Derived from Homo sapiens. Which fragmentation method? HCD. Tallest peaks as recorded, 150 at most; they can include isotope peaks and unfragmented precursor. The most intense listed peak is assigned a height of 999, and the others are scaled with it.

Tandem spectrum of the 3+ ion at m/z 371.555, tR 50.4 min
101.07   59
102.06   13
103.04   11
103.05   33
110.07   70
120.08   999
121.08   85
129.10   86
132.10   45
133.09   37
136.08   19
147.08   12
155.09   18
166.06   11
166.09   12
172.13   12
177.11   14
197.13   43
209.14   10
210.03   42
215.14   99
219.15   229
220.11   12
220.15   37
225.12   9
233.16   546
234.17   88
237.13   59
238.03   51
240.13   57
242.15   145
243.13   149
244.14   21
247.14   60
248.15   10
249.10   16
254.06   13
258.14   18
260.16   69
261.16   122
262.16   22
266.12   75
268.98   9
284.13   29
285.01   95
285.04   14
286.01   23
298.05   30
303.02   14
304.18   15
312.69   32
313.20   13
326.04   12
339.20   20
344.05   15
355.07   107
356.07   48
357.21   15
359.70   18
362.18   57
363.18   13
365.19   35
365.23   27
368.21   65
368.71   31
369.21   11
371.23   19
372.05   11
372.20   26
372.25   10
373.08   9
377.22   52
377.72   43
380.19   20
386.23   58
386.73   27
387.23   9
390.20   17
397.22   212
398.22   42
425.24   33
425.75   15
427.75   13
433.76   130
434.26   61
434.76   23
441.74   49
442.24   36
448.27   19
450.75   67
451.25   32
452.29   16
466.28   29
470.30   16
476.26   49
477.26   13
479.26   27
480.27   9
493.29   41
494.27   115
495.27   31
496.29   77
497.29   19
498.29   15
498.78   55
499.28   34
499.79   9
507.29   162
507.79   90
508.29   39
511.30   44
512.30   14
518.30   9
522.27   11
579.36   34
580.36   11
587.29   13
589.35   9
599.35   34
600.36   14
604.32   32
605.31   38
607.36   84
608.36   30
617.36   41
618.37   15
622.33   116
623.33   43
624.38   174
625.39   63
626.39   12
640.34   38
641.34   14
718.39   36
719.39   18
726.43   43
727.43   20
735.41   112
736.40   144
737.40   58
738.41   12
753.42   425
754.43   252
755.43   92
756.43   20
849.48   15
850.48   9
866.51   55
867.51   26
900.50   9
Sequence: VFIEKVHQL
Match probability: 0.90
PTMs: none
Formula: C53H85N13O13
Monoisotopic mass: 1111.6390 Da
Precursor neutral mass: 1111.643 Da
Order taken from the database: none
Peak labels: 101.07 -> immonium Q, 102.06 -> immonium E, 110.07 -> immonium H, 120.08 -> immonium F, 121.08 -> immonium F 13C, 132.10 -> y1, 209.14 -> int(VH-CO), 219.15 -> a2, 220.15 -> a2 13C, 233.16 -> int(FI-CO), 234.17 -> int(FI-CO) 13C, 237.13 -> int(VH), 240.13 -> y4-NH3^2+, 242.15 -> y2-H2O, 243.13 -> y2-NH3, 244.14 -> y2-NH3 13C, 247.14 -> b2, 248.15 -> b2 13C, 258.14 -> int(EK), 260.16 -> y2, 261.16 -> int(FI), 262.16 -> int(FI) 13C, 266.12 -> int(HQ), 304.18 -> y5-NH3^2+, 312.69 -> y5^2+, 313.20 -> y5^2+ 13C, 339.20 -> int(EKV-H2O), 357.21 -> int(EKV), 365.19 -> int(VHQ), 365.23 -> int(KVH), 368.21 -> y6-H2O^2+, 368.71 -> y6-H2O^2+ 13C, 369.21 -> y6-H2O^2+ 13C2, 371.23 -> int(IEK), 377.22 -> y6^2+, 377.72 -> y6^2+ 13C, 380.19 -> y3-NH3, 390.20 -> int(FIE), 397.22 -> y3, 398.22 -> y3 13C, 425.24 -> y7-NH3^2+, 425.75 -> y7-NH3^2+ 13C, 433.76 -> y7^2+, 434.26 -> y7^2+ 13C, 434.76 -> y7^2+ 13C2, 470.30 -> int(IEKV), 479.26 -> y4-NH3, 480.27 -> y4-NH3 13C, 493.29 -> int(KVHQ), 494.27 -> int(EKVH), 495.27 -> int(EKVH) 13C, 496.29 -> y4, 497.29 -> y4 13C, 498.29 -> y8-H2O^2+, 498.78 -> y8-NH3^2+, 499.28 -> y8-NH3^2+ 13C, 499.79 -> y8-NH3^2+ 13C2, 507.29 -> y8^2+, 507.79 -> y8^2+ 13C, 508.29 -> y8^2+ 13C2, 518.30 -> int(FIEK), 599.35 -> b5-H2O, 600.36 -> b5-H2O 13C, 607.36 -> y5-NH3, 608.36 -> y5-NH3 13C, 617.36 -> b5, 618.37 -> b5 13C, 624.38 -> y5, 625.39 -> y5 13C, 626.39 -> y5 13C2, 735.41 -> y6-H2O, 736.40 -> y6-NH3, 737.40 -> y6-NH3 13C, 738.41 -> y6-NH3 13C2, 753.42 -> y6, 754.43 -> y6 13C, 755.43 -> y6 13C2, 756.43 -> y6 13C3, 849.48 -> y7-NH3, 850.48 -> y7-NH3 13C, 866.51 -> y7, 867.51 -> y7 13C